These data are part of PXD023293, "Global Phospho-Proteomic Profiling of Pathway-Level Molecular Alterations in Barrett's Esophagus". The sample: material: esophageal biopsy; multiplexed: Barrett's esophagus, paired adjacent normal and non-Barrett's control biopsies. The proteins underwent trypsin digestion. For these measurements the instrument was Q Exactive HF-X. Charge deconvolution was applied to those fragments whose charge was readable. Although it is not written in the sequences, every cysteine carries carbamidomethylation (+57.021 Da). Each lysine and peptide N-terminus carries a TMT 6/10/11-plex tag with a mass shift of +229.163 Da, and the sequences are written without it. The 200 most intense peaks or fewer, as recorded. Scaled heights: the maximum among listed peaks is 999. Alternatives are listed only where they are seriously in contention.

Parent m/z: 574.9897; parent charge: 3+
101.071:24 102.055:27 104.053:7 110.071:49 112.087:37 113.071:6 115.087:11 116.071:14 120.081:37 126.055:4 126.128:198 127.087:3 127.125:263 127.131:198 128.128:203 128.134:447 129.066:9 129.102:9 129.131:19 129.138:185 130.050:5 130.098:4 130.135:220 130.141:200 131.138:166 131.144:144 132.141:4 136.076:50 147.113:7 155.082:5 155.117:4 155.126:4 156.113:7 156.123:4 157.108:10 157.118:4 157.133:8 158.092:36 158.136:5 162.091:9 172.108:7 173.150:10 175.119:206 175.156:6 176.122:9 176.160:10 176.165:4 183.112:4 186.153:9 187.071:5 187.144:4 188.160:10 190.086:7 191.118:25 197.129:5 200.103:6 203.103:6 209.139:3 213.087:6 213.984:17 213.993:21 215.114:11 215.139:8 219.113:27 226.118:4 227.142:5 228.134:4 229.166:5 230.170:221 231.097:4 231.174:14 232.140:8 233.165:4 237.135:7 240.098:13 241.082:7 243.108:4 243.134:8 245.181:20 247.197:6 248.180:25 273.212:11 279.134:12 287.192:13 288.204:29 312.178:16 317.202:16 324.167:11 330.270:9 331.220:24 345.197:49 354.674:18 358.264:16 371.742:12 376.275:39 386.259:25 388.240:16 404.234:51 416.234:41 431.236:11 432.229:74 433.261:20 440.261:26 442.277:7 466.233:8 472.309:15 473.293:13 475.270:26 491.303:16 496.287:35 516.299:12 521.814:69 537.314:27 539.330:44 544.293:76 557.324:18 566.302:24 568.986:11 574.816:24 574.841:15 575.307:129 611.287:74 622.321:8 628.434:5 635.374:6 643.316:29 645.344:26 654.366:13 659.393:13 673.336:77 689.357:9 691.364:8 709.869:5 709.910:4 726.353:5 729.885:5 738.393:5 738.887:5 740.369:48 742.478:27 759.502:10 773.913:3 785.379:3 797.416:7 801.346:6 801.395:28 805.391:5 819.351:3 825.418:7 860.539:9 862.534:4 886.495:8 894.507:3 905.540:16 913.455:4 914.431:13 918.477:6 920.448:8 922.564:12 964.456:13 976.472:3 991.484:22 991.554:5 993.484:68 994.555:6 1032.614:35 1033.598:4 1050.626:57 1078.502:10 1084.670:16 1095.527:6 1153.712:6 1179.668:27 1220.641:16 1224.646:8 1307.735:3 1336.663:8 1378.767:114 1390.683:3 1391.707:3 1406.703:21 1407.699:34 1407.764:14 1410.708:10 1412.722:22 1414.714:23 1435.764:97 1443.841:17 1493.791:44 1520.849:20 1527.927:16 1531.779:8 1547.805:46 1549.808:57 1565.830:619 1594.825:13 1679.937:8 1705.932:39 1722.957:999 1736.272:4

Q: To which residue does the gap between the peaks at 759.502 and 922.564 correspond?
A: The interval measures 163.062 and matches tyrosine (Y), residue mass 163.063.

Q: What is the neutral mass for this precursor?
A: By the relation M = (m/z − 1.00728) × 3, M is 1721.947 Da.

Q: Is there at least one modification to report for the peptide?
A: No reportable modification.

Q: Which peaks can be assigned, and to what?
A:
175.12  y1+ +R
288.20  y2+ +L
759.50  y4+ +NK
922.56  y5+ +Y
1050.63  y6+ +Q
1179.67  y7+ +E
1307.74  y8+ +Q
654.37  y8++
1378.77  y9+ +A
345.20  b1+ +D
416.23  b2+ +A
544.29  b3+ +Q
673.34  b4+ +E
801.40  b5+ +Q
964.46  b6+ +Y
1078.50  b7+ +N
1435.76  b8+ +K
157.11  y1-H2O+
158.09  y1-NH3+
628.43  y3-NH3+
742.48  y4-NH3+
371.74  y4-NH3++
905.54  y5-NH3+
1033.60  y6-NH3+
709.87  b8-NH3++
317.20  a1+
388.24  a2+
516.30  a3+
645.34  a4+
1407.76  a8+
568.99  p-H2O+++
1722.96  p+
635.37  YNK internal
101.07  imm Q
102.06  imm E
112.09  imm R-NH3
136.08  imm Y
230.17  intact tag
126.13  reporter
127.13  reporter
127.13  reporter
128.13  reporter
128.13  reporter
129.13  reporter
129.14  reporter
130.14  reporter
130.14  reporter
131.14  reporter
131.14  reporter
132.14  reporter 13C
176.12  y1+ 13C
231.17  intact tag 13C

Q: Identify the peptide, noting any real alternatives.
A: DAQEQYNKLR
Confidence: near certain

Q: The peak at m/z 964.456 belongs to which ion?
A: The ion b6+ gives the peak at m/z 964.456; it corresponds to the first 6 residues (DAQEQY), charge 1+.